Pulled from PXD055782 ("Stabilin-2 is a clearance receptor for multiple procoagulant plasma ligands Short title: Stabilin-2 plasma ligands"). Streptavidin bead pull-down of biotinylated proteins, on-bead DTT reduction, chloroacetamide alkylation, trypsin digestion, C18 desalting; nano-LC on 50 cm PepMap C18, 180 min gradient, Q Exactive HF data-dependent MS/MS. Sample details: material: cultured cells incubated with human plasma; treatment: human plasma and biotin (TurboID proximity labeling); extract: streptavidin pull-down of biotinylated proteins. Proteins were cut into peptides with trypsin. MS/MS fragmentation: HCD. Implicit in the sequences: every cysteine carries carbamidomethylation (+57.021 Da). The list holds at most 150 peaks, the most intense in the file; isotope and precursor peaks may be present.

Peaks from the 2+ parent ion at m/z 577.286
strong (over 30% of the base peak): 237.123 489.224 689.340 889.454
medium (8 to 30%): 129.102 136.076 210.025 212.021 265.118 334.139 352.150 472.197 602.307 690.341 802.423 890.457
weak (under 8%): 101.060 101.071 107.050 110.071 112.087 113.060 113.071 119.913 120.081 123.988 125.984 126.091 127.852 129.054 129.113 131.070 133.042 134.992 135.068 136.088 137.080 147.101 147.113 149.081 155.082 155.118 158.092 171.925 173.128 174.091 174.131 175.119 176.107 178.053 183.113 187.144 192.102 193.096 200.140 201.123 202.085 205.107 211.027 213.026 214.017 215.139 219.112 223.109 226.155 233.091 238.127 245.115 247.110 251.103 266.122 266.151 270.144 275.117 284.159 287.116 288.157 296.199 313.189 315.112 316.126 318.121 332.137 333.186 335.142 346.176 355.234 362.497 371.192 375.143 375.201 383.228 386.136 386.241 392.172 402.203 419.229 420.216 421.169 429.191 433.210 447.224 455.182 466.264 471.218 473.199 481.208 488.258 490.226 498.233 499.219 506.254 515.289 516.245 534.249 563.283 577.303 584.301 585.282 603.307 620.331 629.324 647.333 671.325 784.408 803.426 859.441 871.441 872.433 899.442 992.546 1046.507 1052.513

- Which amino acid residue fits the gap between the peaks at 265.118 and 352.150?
  Between the peaks lies a gap of 87.032, matching serine (S), for which the residue mass is 87.032.

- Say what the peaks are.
  175.119 is y1, 392.172 is y3, 489.224 is y4, 602.307 is y5, 689.340 is y6, 802.423 is y7, 889.454 is y8, 1052.513 is y9, 265.118 is b2, 352.150 is b3, 158.092 is y1-17, 318.121 is y2-17, 375.143 is y3-17, 472.197 is y4-17, 585.282 is y5-17, 671.325 is y6-18, 784.408 is y7-18, 871.441 is y8-18, 872.433 is y8-17, 247.110 is b2-18, 334.139 is b3-18, 447.224 is b4-18, 647.333 is b6-18, 237.123 is a2, 155.082 is int. PG, 173.128 is int. SL-28, 183.113 is int. SL-18, 201.123 is int. SL, 223.109 is int. YS-28, 233.091 is int. YS-18, 251.103 is int. YS, 270.144 is int. SLS-18, 288.157 is int. SLS, 315.112 is int. PGC, 112.087 is R-17 immonium, 129.113 is R immonium, 133.042 is C(cam) immonium, 136.076 is Y immonium, 137.080 is Y immonium iso1, 174.131 is int. SL-28 iso1, 238.127 is a2 iso1, 266.122 is b2 iso1, 335.142 is b3-18 iso1, 473.199 is y4-17 iso1, 490.226 is y4 iso1, 603.307 is y5 iso1, 690.341 is y6 iso1, 803.426 is y7 iso1, 890.457 is y8 iso1

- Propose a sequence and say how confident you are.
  {"TYSLSLPGCR": "99%"}

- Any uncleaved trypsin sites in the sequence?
  No site was missed.

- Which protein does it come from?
  Stabilin-2 (STAB2, Q8WWQ8), residues 79 to 88.